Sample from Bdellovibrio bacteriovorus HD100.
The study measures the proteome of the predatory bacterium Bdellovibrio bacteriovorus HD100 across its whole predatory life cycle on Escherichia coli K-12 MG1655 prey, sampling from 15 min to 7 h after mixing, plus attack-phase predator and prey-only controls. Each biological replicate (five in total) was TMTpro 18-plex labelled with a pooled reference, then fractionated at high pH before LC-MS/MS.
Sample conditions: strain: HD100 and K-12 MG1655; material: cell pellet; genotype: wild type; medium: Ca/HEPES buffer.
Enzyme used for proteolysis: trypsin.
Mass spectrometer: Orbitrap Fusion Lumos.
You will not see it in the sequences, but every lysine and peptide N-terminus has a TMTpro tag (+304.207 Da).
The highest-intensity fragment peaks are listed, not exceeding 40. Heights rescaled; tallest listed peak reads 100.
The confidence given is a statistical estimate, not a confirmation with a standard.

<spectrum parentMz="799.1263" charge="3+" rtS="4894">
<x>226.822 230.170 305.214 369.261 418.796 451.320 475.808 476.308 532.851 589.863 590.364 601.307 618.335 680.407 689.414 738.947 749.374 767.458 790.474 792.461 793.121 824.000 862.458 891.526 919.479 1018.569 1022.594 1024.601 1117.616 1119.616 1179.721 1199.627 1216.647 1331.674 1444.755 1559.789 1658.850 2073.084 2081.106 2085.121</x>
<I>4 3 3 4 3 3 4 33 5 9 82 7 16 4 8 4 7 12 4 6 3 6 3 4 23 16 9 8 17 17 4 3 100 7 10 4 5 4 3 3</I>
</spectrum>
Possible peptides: {"KVDIDPTVGLMPFQAR": "secure, 99%"}
Modified residues: only the fixed ones | Molecular formula: C96[13C]14H181N23[15N]4O29S | Monoisotopic mass: 2394.3590 Da | Precursor mass error: -0.8 ppm | Backbone bonds with an ion: 10 of 15 | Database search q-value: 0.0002 | Taxon: Bdellovibrio bacteriovorus | Order not fixed by the main ion series: P6-T7, P12-R16
Peak annotations:
618.335 → y5
749.374 → y6
862.458 → y7
919.479 → y8
1216.647 → y11
1331.674 → y12
1444.755 → y13
1559.789 → y14
1658.850 → y15
369.261 → b1^2+
418.796 → b2^2+
476.308 → b3^2+
532.851 → b4^2+
1179.721 → b5
590.364 → b5^2+
689.414 → b7^2+
738.947 → b8^2+
767.458 → b9^2+
824.000 → b10^2+
601.307 → y5-NH3
1199.627 → y11-NH3
680.407 → b7-H2O^2+
793.121 → prec-H2O^3+
305.214 → tag ion